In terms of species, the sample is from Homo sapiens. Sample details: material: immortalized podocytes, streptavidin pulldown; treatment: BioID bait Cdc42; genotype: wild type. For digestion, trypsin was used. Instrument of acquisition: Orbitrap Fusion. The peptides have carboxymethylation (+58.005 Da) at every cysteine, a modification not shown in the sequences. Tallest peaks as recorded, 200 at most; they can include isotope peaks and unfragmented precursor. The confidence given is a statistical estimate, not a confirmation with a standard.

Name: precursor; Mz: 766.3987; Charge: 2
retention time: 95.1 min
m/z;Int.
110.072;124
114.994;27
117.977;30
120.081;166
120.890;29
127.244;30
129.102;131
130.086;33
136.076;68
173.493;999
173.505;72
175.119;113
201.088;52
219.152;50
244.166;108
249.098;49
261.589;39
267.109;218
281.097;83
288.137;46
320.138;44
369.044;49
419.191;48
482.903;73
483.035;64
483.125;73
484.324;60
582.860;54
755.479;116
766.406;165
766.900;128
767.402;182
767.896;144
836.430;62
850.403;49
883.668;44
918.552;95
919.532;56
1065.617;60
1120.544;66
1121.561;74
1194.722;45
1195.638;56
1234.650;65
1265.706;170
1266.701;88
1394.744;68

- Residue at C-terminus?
  It is arginine (R).

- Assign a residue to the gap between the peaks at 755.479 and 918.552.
  Delta = 163.073; match: tyrosine (Y) (residue mass 163.063).

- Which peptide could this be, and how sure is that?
  HEAEFYGITPLVR - very high, 99%

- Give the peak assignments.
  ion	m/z
H immonium	110.072
F immonium	120.081
Y immonium	136.076
y1	175.119
b2-H2O	249.098
b2	267.109
b3-H2O	320.138
y4	484.324
y7	755.479
parent++	766.406
parent++ 13C	766.900
parent++ 13C2	767.402
y8	918.552
y9	1065.617
y11	1265.706
y11 13C	1266.701
y12	1394.744

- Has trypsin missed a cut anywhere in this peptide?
  No site was missed.

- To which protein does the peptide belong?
  BTB/POZ domain-containing protein KCTD3 (KCTD3, Q9Y597), residues 95 to 107.

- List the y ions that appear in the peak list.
  y1, y4, y7, y8, y9, y11 and y12.

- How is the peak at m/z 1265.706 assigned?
  m/z 1265.706 is due to y11, that is, the last 11 residues (AEFYGITPLVR), charge 1+.